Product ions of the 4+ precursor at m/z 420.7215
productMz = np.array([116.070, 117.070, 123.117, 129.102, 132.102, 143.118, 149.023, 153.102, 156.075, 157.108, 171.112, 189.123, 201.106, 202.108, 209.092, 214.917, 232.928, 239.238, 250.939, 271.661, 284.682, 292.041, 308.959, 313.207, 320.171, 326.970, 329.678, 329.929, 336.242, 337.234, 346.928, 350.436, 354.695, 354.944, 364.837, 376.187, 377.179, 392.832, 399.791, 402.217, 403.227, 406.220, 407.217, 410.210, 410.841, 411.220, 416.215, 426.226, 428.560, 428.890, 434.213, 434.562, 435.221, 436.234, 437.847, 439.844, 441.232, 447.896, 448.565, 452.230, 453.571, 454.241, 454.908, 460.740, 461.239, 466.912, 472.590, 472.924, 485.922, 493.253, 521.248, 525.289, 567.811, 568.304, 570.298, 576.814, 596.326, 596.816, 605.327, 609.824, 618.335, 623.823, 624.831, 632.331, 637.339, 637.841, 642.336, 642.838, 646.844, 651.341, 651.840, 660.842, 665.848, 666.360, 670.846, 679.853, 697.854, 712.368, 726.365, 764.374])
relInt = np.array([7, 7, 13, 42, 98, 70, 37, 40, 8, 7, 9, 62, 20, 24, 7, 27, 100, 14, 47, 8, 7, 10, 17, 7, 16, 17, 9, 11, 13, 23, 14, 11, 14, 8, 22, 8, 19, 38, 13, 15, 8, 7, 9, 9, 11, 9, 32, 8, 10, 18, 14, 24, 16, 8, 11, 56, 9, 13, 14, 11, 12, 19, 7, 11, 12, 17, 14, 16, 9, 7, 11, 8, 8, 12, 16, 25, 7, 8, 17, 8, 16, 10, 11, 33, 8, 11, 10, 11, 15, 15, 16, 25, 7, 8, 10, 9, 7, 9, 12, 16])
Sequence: RYNSKDRKSQPMGL
Est. probability: 99%
Modifications: none; Elemental formula: C70H118N24O22S; Bond coverage: 10 of 13; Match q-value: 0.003; Organism: Homo sapiens; Observed mass: 1678.857 Da
Assignments: 132.102 [y1], 171.112 [y2-H2O], 189.123 [y2], 320.171 [b2], 406.220 [a3], 416.215 [p-H2O 4+], 434.213 [b3], 452.230 [b7-NH3 2+], 454.241 [b11 3+], 460.740 [b7 2+], 461.239 [b7 2+ 13C], 493.253 [a4], 521.248 [b4], 568.304 [b9 2+], 623.823 [y11 2+], 632.331 [b10 2+], 764.374 [b6]

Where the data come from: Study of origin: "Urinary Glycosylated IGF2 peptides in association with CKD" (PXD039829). Sample: Homo sapiens. The sample: material: urine; method: CE-MS/MS, Orbitrap Velos, positive mode, HCD. A protease was not used on the sample before the peptides were measured.